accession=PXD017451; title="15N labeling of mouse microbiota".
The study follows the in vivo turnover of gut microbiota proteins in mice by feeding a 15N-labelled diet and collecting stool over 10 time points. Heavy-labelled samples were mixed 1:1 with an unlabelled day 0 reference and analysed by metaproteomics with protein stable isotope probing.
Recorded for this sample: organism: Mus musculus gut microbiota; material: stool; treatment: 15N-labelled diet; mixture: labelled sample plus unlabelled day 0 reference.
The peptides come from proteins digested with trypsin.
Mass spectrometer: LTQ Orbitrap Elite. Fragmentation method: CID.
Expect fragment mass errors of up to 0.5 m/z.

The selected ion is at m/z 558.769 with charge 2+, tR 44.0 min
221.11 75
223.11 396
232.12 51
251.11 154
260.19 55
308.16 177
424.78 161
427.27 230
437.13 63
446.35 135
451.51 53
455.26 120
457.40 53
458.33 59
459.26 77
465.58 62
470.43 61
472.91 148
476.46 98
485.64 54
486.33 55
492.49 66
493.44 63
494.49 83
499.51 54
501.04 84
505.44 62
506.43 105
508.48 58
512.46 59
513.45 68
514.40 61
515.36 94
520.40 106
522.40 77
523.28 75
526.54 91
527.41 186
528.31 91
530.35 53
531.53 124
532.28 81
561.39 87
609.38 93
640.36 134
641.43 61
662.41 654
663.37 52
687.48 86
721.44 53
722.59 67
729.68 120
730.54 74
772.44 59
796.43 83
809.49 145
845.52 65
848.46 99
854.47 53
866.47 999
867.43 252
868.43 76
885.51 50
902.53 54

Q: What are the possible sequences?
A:
- SYGFTDTLGR - 0.99

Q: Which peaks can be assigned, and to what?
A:
a(2) 223.11
y(2) 232.12
b(2) 251.11
b(3) 308.16
a(4) 427.27
y(4) 446.35
b(4) 455.26
y(9)++ 515.36
y(5) 561.39
y(6) 662.41
y(6) iso1 663.37
b(7) 772.44
y(7) 809.49
y(8)-H2O 848.46
y(8) 866.47
b(8) 885.51

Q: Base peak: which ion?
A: m/z 866.47, ion y(8), the last 8 residues (GFTDTLGR), charge 1+.